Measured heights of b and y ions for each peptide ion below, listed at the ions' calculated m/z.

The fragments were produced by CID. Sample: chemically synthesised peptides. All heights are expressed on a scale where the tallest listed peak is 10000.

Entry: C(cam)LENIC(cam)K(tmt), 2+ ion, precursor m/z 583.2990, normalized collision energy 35
* mz:274.1220 | intensity:700 | id:b2
* mz:376.2757 | intensity:2000 | id:y1
* mz:403.1646 | intensity:1300 | id:b3
* mz:446.7416 | intensity:200 | id:y5^2
* mz:503.2837 | intensity:200 | id:y6^2
* mz:517.2075 | intensity:1100 | id:b4
* mz:536.3064 | intensity:10000 | id:y2
* mz:630.2916 | intensity:3601 | id:b5
* mz:649.3904 | intensity:1400 | id:y3
* mz:763.4333 | intensity:2200 | id:y4
* mz:790.3222 | intensity:500 | id:b6
* mz:892.4760 | intensity:1700 | id:y5

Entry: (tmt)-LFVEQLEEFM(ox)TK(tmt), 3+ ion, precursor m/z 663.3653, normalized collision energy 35
* mz:312.6830 | intensity:700 | id:y3^2
* mz:343.2543 | intensity:700 | id:b1
* mz:376.2757 | intensity:7500 | id:y1
* mz:386.2173 | intensity:3000 | id:y4^2
* mz:450.7386 | intensity:1200 | id:y5^2
* mz:477.3234 | intensity:10000 | id:y2
* mz:490.3227 | intensity:500 | id:b2
* mz:515.2598 | intensity:1000 | id:y6^2
* mz:571.8019 | intensity:700 | id:y7^2
* mz:589.3911 | intensity:2100 | id:b3
* mz:624.3588 | intensity:5601 | id:y3
* mz:718.4337 | intensity:1500 | id:b4
* mz:749.8867 | intensity:100 | id:y10^2
* mz:771.4272 | intensity:2500 | id:y4
* mz:823.4209 | intensity:100 | id:y11^2
* mz:846.4922 | intensity:4500 | id:b5
* mz:900.4698 | intensity:1600 | id:y5
* mz:959.5764 | intensity:3999 | id:b6
* mz:1029.5125 | intensity:600 | id:y6
* mz:1088.6189 | intensity:3401 | id:b7
* mz:1142.5964 | intensity:100 | id:y7
* mz:1217.6615 | intensity:4299 | id:b8
* mz:1364.7300 | intensity:700 | id:b9

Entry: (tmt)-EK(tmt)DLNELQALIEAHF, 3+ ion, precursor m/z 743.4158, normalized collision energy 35
* mz:303.1452 | intensity:1000 | id:y2
* mz:358.7390 | intensity:100 | id:b2^2
* mz:359.2128 | intensity:200 | id:b1
* mz:374.1823 | intensity:500 | id:y3
* mz:416.2525 | intensity:1500 | id:b3^2
* mz:472.7945 | intensity:400 | id:b4^2
* mz:503.2249 | intensity:300 | id:y4
* mz:521.2900 | intensity:200 | id:y9^2
* mz:529.8160 | intensity:800 | id:b5^2
* mz:585.8113 | intensity:200 | id:y10^2
* mz:594.3373 | intensity:1700 | id:b6^2
* mz:616.3090 | intensity:400 | id:y5
* mz:642.8328 | intensity:400 | id:y11^2
* mz:650.8793 | intensity:1500 | id:b7^2
* mz:699.3748 | intensity:400 | id:y12^2
* mz:714.9086 | intensity:2700 | id:b8^2
* mz:716.4707 | intensity:500 | id:b2
* mz:729.3930 | intensity:500 | id:y6
* mz:750.4271 | intensity:7798 | id:b9^2
* mz:756.8883 | intensity:100 | id:y13^2
* mz:800.4301 | intensity:400 | id:y7
* mz:806.9692 | intensity:10000 | id:b10^2
* mz:831.4976 | intensity:500 | id:b3
* mz:863.5112 | intensity:2200 | id:b11^2
* mz:928.4887 | intensity:8301 | id:y8
* mz:944.5817 | intensity:400 | id:b4
* mz:963.5510 | intensity:5400 | id:b13^2
* mz:1032.0804 | intensity:100 | id:b14^2
* mz:1041.5728 | intensity:300 | id:y9
* mz:1058.6246 | intensity:100 | id:b5
* mz:1187.6672 | intensity:200 | id:b6
* mz:1300.7513 | intensity:200 | id:b7
* mz:1397.7423 | intensity:300 | id:y12
* mz:1428.8098 | intensity:100 | id:b8

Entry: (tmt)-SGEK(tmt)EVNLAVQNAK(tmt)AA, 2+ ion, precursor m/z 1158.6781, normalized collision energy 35
* mz:503.2663 | intensity:400 | id:b3
* mz:518.3500 | intensity:800 | id:y3
* mz:589.3871 | intensity:600 | id:y4
* mz:658.3847 | intensity:200 | id:b8^2
* mz:693.9033 | intensity:400 | id:b9^2
* mz:703.4300 | intensity:1000 | id:y5
* mz:743.4375 | intensity:300 | id:b10^2
* mz:807.4668 | intensity:300 | id:b11^2
* mz:831.4886 | intensity:1500 | id:y6
* mz:860.5242 | intensity:900 | id:b4
* mz:864.4882 | intensity:500 | id:b12^2
* mz:900.0068 | intensity:500 | id:b13^2
* mz:907.5486 | intensity:1000 | id:y13^2
* mz:930.5570 | intensity:1400 | id:y7
* mz:972.0699 | intensity:200 | id:y14^2
* mz:989.5668 | intensity:2300 | id:b5
* mz:1000.5807 | intensity:800 | id:y15^2
* mz:1001.5941 | intensity:2500 | id:y8
* mz:1078.6357 | intensity:10000 | id:b14^2
* mz:1088.6353 | intensity:1500 | id:b6
* mz:1114.6782 | intensity:6499 | id:y9
* mz:1202.6781 | intensity:1801 | id:b7
* mz:1228.7211 | intensity:1500 | id:y10
* mz:1315.7622 | intensity:1801 | id:b8
* mz:1327.7896 | intensity:1000 | id:y11
* mz:1386.7993 | intensity:2200 | id:b9
* mz:1456.8322 | intensity:600 | id:y12
* mz:1485.8677 | intensity:2000 | id:b10
* mz:1613.9263 | intensity:900 | id:b11
* mz:1727.9692 | intensity:600 | id:b12
* mz:1799.0063 | intensity:800 | id:b13
* mz:1814.0900 | intensity:300 | id:y13
* mz:2000.1541 | intensity:100 | id:y15

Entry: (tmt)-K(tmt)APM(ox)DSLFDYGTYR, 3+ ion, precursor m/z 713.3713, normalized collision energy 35
* mz:329.7362 | intensity:100 | id:b2^2
* mz:509.2938 | intensity:900 | id:b5^2
* mz:552.8098 | intensity:100 | id:b6^2
* mz:609.3519 | intensity:200 | id:b7^2
* mz:659.3148 | intensity:1500 | id:y5
* mz:682.8860 | intensity:100 | id:b8^2
* mz:692.2979 | intensity:10000 | id:y11^2
* mz:740.3995 | intensity:1500 | id:b9^2
* mz:1121.5262 | intensity:400 | id:y9

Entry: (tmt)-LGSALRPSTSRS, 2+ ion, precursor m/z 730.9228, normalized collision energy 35
* mz:343.2543 | intensity:390 | id:b1
* mz:400.2757 | intensity:390 | id:b2
* mz:414.2687 | intensity:130 | id:b6^2
* mz:452.2540 | intensity:130 | id:y8^2
* mz:462.7950 | intensity:260 | id:b7^2
* mz:487.3078 | intensity:519 | id:b3
* mz:531.2885 | intensity:130 | id:y10^2
* mz:537.2627 | intensity:130 | id:y5
* mz:556.8349 | intensity:260 | id:b9^2
* mz:558.3448 | intensity:390 | id:b4
* mz:559.7993 | intensity:260 | id:y11^2
* mz:600.3509 | intensity:649 | id:b10^2
* mz:634.3155 | intensity:1948 | id:y6
* mz:671.4290 | intensity:519 | id:b5
* mz:678.4015 | intensity:10000 | id:b11^2
* mz:827.5300 | intensity:1428 | id:b6
* mz:1118.5913 | intensity:130 | id:y11
* mz:1199.6946 | intensity:260 | id:b10

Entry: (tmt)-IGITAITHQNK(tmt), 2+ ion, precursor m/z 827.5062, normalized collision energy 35
* mz:343.2543 | intensity:2100 | id:b1
* mz:376.2757 | intensity:2000 | id:y1
* mz:400.2757 | intensity:3201 | id:b2
* mz:428.7455 | intensity:200 | id:y5^2
* mz:485.2876 | intensity:2000 | id:y6^2
* mz:490.3187 | intensity:3101 | id:y2
* mz:513.3598 | intensity:3999 | id:b3
* mz:520.8062 | intensity:100 | id:y7^2
* mz:571.3300 | intensity:400 | id:y8^2
* mz:582.8505 | intensity:600 | id:b9^2
* mz:614.4075 | intensity:3899 | id:b4
* mz:618.3773 | intensity:5098 | id:y3
* mz:627.8720 | intensity:100 | id:y9^2
* mz:639.8720 | intensity:400 | id:b10^2
* mz:656.3828 | intensity:1700 | id:y10^2
* mz:685.4446 | intensity:7002 | id:b5
* mz:755.4362 | intensity:6499 | id:y4
* mz:798.5287 | intensity:7798 | id:b6
* mz:856.4838 | intensity:10000 | id:y5
* mz:899.5764 | intensity:4500 | id:b7
* mz:969.5679 | intensity:3899 | id:y6
* mz:1036.6353 | intensity:2200 | id:b8
* mz:1040.6050 | intensity:3899 | id:y7
* mz:1141.6527 | intensity:6602 | id:y8
* mz:1164.6938 | intensity:2100 | id:b9
* mz:1254.7367 | intensity:800 | id:y9
* mz:1278.7367 | intensity:1400 | id:b10
* mz:1311.7582 | intensity:4600 | id:y10

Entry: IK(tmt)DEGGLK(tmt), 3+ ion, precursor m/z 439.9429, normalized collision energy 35
* mz:236.1783 | intensity:100 | id:b2^2
* mz:245.1835 | intensity:1200 | id:y2^2
* mz:273.6943 | intensity:200 | id:y3^2
* mz:293.6917 | intensity:800 | id:b3^2
* mz:302.2050 | intensity:700 | id:y4^2
* mz:358.2130 | intensity:3201 | id:b4^2
* mz:366.7263 | intensity:300 | id:y5^2
* mz:376.2757 | intensity:10000 | id:y1
* mz:386.7238 | intensity:1500 | id:b5^2
* mz:415.2345 | intensity:6602 | id:b6^2
* mz:424.2398 | intensity:1899 | id:y6^2
* mz:471.3492 | intensity:5000 | id:b2
* mz:489.3598 | intensity:2400 | id:y2
* mz:546.3813 | intensity:2300 | id:y3
* mz:586.3762 | intensity:1200 | id:b3
* mz:602.8687 | intensity:1500 | id:y7^2
* mz:603.4027 | intensity:4600 | id:y4
* mz:715.4188 | intensity:700 | id:b4
* mz:732.4453 | intensity:200 | id:y5
* mz:829.4617 | intensity:900 | id:b6

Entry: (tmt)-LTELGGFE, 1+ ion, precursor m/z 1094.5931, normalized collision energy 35
* mz:343.2543 | intensity:1000 | id:b1
* mz:444.3019 | intensity:1500 | id:b2
* mz:522.2559 | intensity:200 | id:y5
* mz:573.3445 | intensity:7202 | id:b3
* mz:686.4286 | intensity:6201 | id:b4
* mz:743.4501 | intensity:4600 | id:b5
* mz:752.3461 | intensity:300 | id:y7
* mz:800.4716 | intensity:6001 | id:b6
* mz:947.5400 | intensity:10000 | id:b7

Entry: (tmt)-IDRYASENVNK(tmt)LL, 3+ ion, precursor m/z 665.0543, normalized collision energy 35
* mz:245.1860 | intensity:238 | id:y2
* mz:307.6948 | intensity:1190 | id:b3^2
* mz:343.2543 | intensity:714 | id:b1
* mz:389.2265 | intensity:476 | id:b4^2
* mz:424.7450 | intensity:714 | id:b5^2
* mz:458.2812 | intensity:4523 | id:b2
* mz:468.2610 | intensity:1429 | id:b6^2
* mz:532.7823 | intensity:7145 | id:b7^2
* mz:573.3400 | intensity:476 | id:y8^2
* mz:589.8038 | intensity:6430 | id:b8^2
* mz:602.4438 | intensity:2858 | id:y3
* mz:608.8586 | intensity:238 | id:y9^2
* mz:614.3823 | intensity:714 | id:b3
* mz:639.3380 | intensity:4523 | id:b9^2
* mz:696.3595 | intensity:2619 | id:b10^2
* mz:716.4868 | intensity:7622 | id:y4
* mz:768.4408 | intensity:10000 | id:y11^2
* mz:815.5552 | intensity:2381 | id:y5
* mz:825.9543 | intensity:1429 | id:y12^2
* mz:848.4828 | intensity:714 | id:b5
* mz:874.9884 | intensity:1190 | id:b11^2
* mz:929.5981 | intensity:4523 | id:y6
* mz:931.5305 | intensity:953 | id:b12^2
* mz:935.5148 | intensity:476 | id:b6
* mz:1058.6407 | intensity:476 | id:y7
* mz:1064.5574 | intensity:714 | id:b7
* mz:1145.6727 | intensity:714 | id:y8
* mz:1178.6003 | intensity:953 | id:b8
* mz:1216.7098 | intensity:476 | id:y9
* mz:1277.6687 | intensity:476 | id:b9
* mz:1379.7732 | intensity:476 | id:y10
* mz:1391.7117 | intensity:476 | id:b10

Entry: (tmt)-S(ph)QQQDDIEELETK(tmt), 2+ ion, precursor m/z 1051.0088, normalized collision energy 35
* mz:376.2757 | intensity:3201 | id:y1
* mz:397.1686 | intensity:400 | id:b1
* mz:477.3234 | intensity:1801 | id:y2
* mz:489.2713 | intensity:1600 | id:y6^2
* mz:545.8133 | intensity:200 | id:y7^2
* mz:603.3268 | intensity:1600 | id:y8^2
* mz:606.3660 | intensity:1200 | id:y3
* mz:653.2857 | intensity:600 | id:b3
* mz:660.8403 | intensity:200 | id:y9^2
* mz:719.4501 | intensity:2000 | id:y4
* mz:781.3443 | intensity:900 | id:b4
* mz:848.4927 | intensity:2200 | id:y5
* mz:896.3712 | intensity:4900 | id:b5
* mz:977.5353 | intensity:1600 | id:y6
* mz:1011.3982 | intensity:10000 | id:b6
* mz:1090.6193 | intensity:4500 | id:y7
* mz:1124.4823 | intensity:700 | id:b7
* mz:1205.6462 | intensity:4099 | id:y8
* mz:1253.5249 | intensity:600 | id:b8
* mz:1320.6732 | intensity:1400 | id:y9
* mz:1382.5674 | intensity:800 | id:b9
* mz:1448.7318 | intensity:600 | id:y10
* mz:1495.6515 | intensity:500 | id:b10
* mz:1576.7904 | intensity:300 | id:y11
* mz:1624.6941 | intensity:600 | id:b11
* mz:1704.8490 | intensity:400 | id:y12

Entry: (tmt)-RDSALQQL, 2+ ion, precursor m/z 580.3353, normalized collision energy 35
* mz:260.1605 | intensity:400 | id:y2
* mz:386.2713 | intensity:700 | id:b1
* mz:388.2191 | intensity:200 | id:y3
* mz:450.7587 | intensity:2400 | id:b6^2
* mz:501.2982 | intensity:3799 | id:b2
* mz:514.7880 | intensity:10000 | id:b7^2
* mz:572.3402 | intensity:2400 | id:y5
* mz:588.3303 | intensity:200 | id:b3
* mz:659.3674 | intensity:700 | id:b4
* mz:772.4515 | intensity:1200 | id:b5
* mz:774.3992 | intensity:200 | id:y7
* mz:900.5101 | intensity:2100 | id:b6
* mz:1028.5686 | intensity:100 | id:b7

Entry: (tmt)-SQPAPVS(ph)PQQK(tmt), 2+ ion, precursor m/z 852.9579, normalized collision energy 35
* mz:317.2022 | intensity:500 | id:b1
* mz:376.2757 | intensity:1000 | id:y1
* mz:445.2608 | intensity:3000 | id:b2
* mz:498.2599 | intensity:200 | id:y6^2
* mz:504.3343 | intensity:800 | id:y2
* mz:542.3136 | intensity:300 | id:b3
* mz:546.7863 | intensity:200 | id:y7^2
* mz:582.3048 | intensity:400 | id:y8^2
* mz:613.3507 | intensity:2800 | id:b4
* mz:630.8312 | intensity:300 | id:y9^2
* mz:632.3929 | intensity:300 | id:y3
* mz:694.8605 | intensity:200 | id:y10^2
* mz:710.4034 | intensity:200 | id:b5
* mz:729.4457 | intensity:10000 | id:y4
* mz:809.4719 | intensity:2300 | id:b6
* mz:896.4440 | intensity:400 | id:y5
* mz:976.4702 | intensity:200 | id:b7
* mz:995.5125 | intensity:900 | id:y6
* mz:1092.5652 | intensity:1500 | id:y7
* mz:1163.6023 | intensity:1200 | id:y8
* mz:1201.5815 | intensity:500 | id:b9
* mz:1260.6550 | intensity:2200 | id:y9
* mz:1329.6401 | intensity:600 | id:b10